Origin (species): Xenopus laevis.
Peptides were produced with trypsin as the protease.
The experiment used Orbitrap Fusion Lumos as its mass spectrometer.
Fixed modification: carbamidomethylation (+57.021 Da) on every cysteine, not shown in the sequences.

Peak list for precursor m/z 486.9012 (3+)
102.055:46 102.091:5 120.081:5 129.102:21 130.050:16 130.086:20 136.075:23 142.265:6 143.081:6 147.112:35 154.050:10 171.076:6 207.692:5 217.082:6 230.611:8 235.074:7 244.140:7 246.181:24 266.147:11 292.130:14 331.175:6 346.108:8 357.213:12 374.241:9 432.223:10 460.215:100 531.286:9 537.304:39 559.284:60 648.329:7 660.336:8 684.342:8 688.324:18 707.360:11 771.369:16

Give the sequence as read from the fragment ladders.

The precursor at m/z 486.9012 with charge 3+ has a neutral mass of 1457.682 Da.

y fragments, read from the C-terminus, starting with one water and one proton (19.018):
y1 147.112: +128.094 = K
y2 246.181: +99.069 = V
y3 374.241: +128.060 = Q
y4 537.304: +163.063 = Y
y5 684.342: +147.038 = M(+15.99)
y6 771.369: +87.027 = S
From the end of the y ladder to the whole peptide (MH+): 687.32 = unidentified residues

Series: b; read from: N-terminus; start: a proton (1.007):
b2 244.140: +243.133 = a gap that could be D + K, or R + S
b3 331.175: +87.035 = S
b4 460.215: +129.040 = E
b5 559.284: +99.069 = V
b6 688.324: +129.040 = E

Reading, N- to C-terminus: [243.133]SEVESM[Oxidation]YQVK (unresolved stretches are given as masses).

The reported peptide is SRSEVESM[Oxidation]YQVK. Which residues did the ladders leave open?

243.133 = SR (calculated 243.133)
Peptide mass: 1457.682 Da (calculated).

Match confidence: 99%
Ion assignments: [(147.112, "y1"), (246.181, "y2"), (374.241, "y3"), (537.304, "y4"), (684.342, "y5"), (771.369, "y6"), (244.140, "b2"), (331.175, "b3"), (460.215, "b4"), (230.611, "b4++"), (559.284, "b5"), (688.324, "b6"), (129.102, "y1-H2O"), (130.086, "y1-NH3"), (357.213, "y3-NH3"), (432.223, "a4"), (531.286, "a5"), (217.082, "int. SE"), (235.074, "int. SM[Oxidation]"), (292.130, "int. YQ"), (102.055, "E immonium"), (136.075, "Y immonium")]